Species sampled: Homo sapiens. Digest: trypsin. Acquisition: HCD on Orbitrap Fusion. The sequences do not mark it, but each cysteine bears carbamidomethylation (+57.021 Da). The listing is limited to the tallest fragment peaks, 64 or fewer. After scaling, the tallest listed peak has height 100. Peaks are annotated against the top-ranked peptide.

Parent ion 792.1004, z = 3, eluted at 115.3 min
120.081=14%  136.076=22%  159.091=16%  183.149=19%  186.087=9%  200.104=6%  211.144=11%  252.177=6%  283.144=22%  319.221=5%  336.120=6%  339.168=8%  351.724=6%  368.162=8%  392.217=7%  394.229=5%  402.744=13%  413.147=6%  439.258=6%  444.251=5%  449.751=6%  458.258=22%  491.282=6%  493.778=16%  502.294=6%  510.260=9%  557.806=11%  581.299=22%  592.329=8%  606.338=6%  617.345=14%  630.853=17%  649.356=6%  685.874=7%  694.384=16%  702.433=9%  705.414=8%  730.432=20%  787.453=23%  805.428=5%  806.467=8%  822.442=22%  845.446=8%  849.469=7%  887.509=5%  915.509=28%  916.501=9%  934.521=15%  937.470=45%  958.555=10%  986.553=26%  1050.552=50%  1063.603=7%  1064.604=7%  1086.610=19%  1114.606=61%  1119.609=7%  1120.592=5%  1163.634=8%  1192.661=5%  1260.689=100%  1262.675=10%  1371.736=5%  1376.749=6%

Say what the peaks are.
y2 +AR[+6.0201] (252.177) | y4 +EE (510.260) | y5 +A (581.299) | y6 +L (694.384) | y7 +Q (822.442) | y8 +D (937.470) | y9 +I (1050.552) | y10 +I (1163.634) | y11 +P (1260.689) | y11^2 (630.853) | b3 +VGR[+6.0201] (319.221) | b6 +PSN (617.345) | b7 +I (730.432) | b8 +G (787.453) | b8^2 (394.229) | b9 +Q (915.509) | b9^2 (458.258) | b10 +A (986.553) | b10^2 (493.778) | b11 +Q (1114.606) | b11^2 (557.806) | b12^2 +P (606.338) | y12-NH3 (1371.736) | y12-H2O^2 (685.874) | b9-NH3^2 (449.751) | a7 (702.433) | a10 (958.555) | a11 (1086.610) | internal PI-CO (183.149) | internal GQ (186.087) | internal QA (200.104) | internal PI (211.144) | internal PIID (439.258)

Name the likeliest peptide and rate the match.
VGR[+6.0201]PSNIGQAQPIIDQLAEEAR[+6.0201], probability 0.99

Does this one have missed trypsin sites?
The peptide contains none.

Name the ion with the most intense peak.
The annotation at m/z 1260.689 is y11, which stands for the last 11 residues (PIIDQLAEEAR), charge 1+.

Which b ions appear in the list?
b3, b6, b7, b8, b9, b10, b11 and b12.

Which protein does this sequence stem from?
Poly(U)-binding-splicing factor PUF60 (PUF60, Q9UHX1), residues 202 to 223.